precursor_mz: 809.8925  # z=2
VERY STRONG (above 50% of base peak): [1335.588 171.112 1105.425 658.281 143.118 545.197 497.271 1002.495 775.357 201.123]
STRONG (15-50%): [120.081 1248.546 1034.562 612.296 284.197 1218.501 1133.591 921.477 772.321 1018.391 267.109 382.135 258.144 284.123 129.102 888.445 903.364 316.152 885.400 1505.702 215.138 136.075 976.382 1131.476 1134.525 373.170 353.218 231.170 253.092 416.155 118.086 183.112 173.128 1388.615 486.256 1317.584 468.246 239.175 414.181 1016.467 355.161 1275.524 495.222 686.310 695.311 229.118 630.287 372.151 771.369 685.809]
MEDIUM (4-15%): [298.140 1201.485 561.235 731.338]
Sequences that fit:
1) LGLSDMNLYDHELV: 0.99
Modifications: none; Formula: C71H111N17O24S; Calculated monoisotopic mass: 1617.7709 Da; Error: -0.3 ppm; Matched intensity: 59%; Backbone bonds with an ion: 13 of 13; Organism: Homo sapiens; Precursor neutral mass: 1617.770 Da; Termini: one end was not made by the enzyme; Order not fixed by the main ion series: none
Ion assignments: {"118.086": "y1", "136.075": "imm. Y", "143.118": "a2", "171.112": "b2", "173.128": "internal LS-CO", "183.112": "internal LS-H2O", "201.123": "internal LS", "231.170": "y2", "253.092": "internal DH", "258.144": "internal GLS", "267.109": "internal HE", "284.197": "b3", "298.140": "internal LSD-H2O", "316.152": "internal LSD", "353.218": "b4-H2O", "373.170": "internal GLSD", "382.135": "internal DHE", "416.155": "internal YDH", "468.246": "b5-H2O", "486.256": "b5", "495.222": "internal DHEL", "497.271": "y4", "545.197": "internal YDHE", "612.296": "y5", "630.287": "b11 2+", "685.809": "b12-H2O 2+", "686.310": "b12-H2O 2+ isotope", "731.338": "b7", "775.357": "y6", "888.445": "y7", "1002.495": "y8", "1248.546": "y10", "1317.584": "y11-H2O", "1335.588": "y11", "1388.615": "b12", "1505.702": "y13"}

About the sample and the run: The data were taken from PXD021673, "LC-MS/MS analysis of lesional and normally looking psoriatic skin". Organism of origin: Homo sapiens. Protein digestion was performed with trypsin. The fragmentation method was HCD, and the measurements were made on Q Exactive.